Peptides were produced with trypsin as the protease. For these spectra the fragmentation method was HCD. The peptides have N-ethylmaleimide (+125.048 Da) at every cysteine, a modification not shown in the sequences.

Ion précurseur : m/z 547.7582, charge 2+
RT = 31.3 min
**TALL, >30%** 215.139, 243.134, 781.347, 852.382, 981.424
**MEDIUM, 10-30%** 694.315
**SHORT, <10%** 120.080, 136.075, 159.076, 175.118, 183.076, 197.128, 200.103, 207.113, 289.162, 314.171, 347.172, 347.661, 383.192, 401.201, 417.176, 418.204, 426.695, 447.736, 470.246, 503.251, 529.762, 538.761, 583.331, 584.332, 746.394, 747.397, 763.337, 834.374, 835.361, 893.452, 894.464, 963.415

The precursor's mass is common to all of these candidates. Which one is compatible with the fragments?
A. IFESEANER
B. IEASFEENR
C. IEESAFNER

B = IEASFEENR. In terms of matched b and y ions, the counts are 4 for A, 12 for B and 6 for C.

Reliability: 0.99
Explained peaks: 175.118 = y1, 289.162 = y2, 418.204 = y3, 694.315 = y5, 347.661 = y5²⁺, 781.347 = y6, 852.382 = y7, 426.695 = y7²⁺, 981.424 = y8, 243.134 = b2, 314.171 = b3, 401.201 = b4, 763.337 = y6-H2O, 834.374 = y7-H2O, 835.361 = y7-NH3, 963.415 = y8-H2O, 383.192 = b4-H2O, 215.139 = a2, 159.076 = internal-AS, 120.080 = imm. F